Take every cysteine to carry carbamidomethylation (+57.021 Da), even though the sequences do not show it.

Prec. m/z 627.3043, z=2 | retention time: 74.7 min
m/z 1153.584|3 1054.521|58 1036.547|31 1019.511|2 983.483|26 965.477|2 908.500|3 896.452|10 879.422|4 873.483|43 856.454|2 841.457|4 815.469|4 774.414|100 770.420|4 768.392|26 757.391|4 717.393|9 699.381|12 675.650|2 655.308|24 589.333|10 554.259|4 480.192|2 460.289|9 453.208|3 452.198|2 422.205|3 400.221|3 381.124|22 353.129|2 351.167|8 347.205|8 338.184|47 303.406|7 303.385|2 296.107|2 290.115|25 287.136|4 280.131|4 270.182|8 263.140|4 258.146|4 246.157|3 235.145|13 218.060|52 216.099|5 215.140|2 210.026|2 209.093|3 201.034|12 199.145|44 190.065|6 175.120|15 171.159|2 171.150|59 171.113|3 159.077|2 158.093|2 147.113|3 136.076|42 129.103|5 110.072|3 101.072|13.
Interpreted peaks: imm. Q 101.072, imm. Y 136.076, y1-17 158.093, y1 175.120, a2 190.065, LT internal 215.140, b2 218.060, YV-28 internal 235.145, y2 246.157, YV internal 263.140, y3 347.205, a3 353.129, b3 381.124, a4 452.198, y4 460.289, b4 480.192, y5 589.333, y6-18 699.381, y6 717.393, y7-17 757.391, y7 774.414, y8-17 856.454, y8 873.483, y9-17 1019.511, y9 1036.547
Candidate: GCYVGQELTAR [firm]
Calculated monoisotopic mass: 1252.5870 Da
Precursor mass error: +5.6 ppm
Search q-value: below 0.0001
Protein: GH14121p (Dmel\CG8043, Q9VHN4)
Observed mass: 1252.594 Da
Stretches of unproven order: G1-C2
Probable second peptide in the scan: VVASQLTTDYR, charge 2, m/z 626.83; its peaks: b2 199.145, b3 270.182, y2 338.184, y3 453.208, y4 554.259, y5 655.308, y6 768.392, y7 896.452, y8 983.483, y9 1054.521, y10 1153.584

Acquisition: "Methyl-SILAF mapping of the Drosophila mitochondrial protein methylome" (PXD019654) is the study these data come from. Species: Drosophila melanogaster. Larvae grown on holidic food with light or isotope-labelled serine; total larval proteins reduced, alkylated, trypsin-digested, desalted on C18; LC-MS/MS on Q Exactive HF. The peptides result from digestion with trypsin. The spectra were recorded with HCD fragmentation.